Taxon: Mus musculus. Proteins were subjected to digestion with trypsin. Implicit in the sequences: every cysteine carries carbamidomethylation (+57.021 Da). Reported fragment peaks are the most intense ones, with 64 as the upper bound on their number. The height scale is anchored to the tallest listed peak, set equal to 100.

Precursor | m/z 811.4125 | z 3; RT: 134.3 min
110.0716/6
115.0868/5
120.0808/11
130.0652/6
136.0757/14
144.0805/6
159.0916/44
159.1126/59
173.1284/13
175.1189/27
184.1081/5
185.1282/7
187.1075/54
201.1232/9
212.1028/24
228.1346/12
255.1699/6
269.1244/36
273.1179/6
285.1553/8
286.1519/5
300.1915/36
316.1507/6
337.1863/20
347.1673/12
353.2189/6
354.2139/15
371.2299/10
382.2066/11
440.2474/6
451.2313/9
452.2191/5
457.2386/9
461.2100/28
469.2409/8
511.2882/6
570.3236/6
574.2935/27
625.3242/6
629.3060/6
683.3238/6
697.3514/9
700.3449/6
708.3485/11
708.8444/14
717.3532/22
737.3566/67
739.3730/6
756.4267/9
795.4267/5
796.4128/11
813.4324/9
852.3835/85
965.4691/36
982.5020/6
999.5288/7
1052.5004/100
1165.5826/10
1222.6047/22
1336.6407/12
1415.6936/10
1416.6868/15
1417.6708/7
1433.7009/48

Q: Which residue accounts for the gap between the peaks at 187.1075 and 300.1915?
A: The difference is 113.0840, which corresponds to leucine or isoleucine (L/I), residue mass 113.0841.

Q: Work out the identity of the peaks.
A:
m/z 175.1189: y1 +R
m/z 347.1673: y3 +GD
m/z 461.2100: y4 +N
m/z 574.2935: y5 +L
m/z 737.3566: y6 +Y
m/z 852.3835: y7 +D
m/z 965.4691: y8 +I
m/z 1052.5004: y9 +S
m/z 1165.5826: y10 +L
m/z 1222.6047: y11 +G
m/z 1336.6407: y12 +N
m/z 1433.7009: y13 +P
m/z 717.3532: y13^2
m/z 187.1075: b2 +SV
m/z 300.1915: b3 +L
m/z 371.2299: b4 +A
m/z 756.4267: b8
m/z 999.5288: b10 +GW
m/z 273.1179: y2-NH3
m/z 1415.6936: y13-H2O
m/z 1416.6868: y13-NH3
m/z 708.3485: y13-H2O^2
m/z 708.8444: y13-NH3^2
m/z 353.2189: b4-H2O
m/z 440.2474: b5-H2O
m/z 511.2882: b6-H2O
m/z 625.3242: b7-H2O
m/z 796.4128: b9-NH3
m/z 982.5020: b10-NH3
m/z 159.1126: a2
m/z 173.1284: int. LS-CO
m/z 184.1081: int. PN-CO
m/z 185.1282: int. LA
m/z 201.1232: int. LS
m/z 212.1028: int. PN
m/z 228.1346: int. NL
m/z 269.1244: int. PNG
m/z 285.1553: int. NLG
m/z 316.1507: int. SID
m/z 382.2066: int. PNGL
m/z 469.2409: int. PNGLS
m/z 136.0757: imm(Y)
m/z 159.0916: imm(W)

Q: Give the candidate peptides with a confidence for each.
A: SVLASANLGWPNGLSIDYLNGDR [very strong, 99%]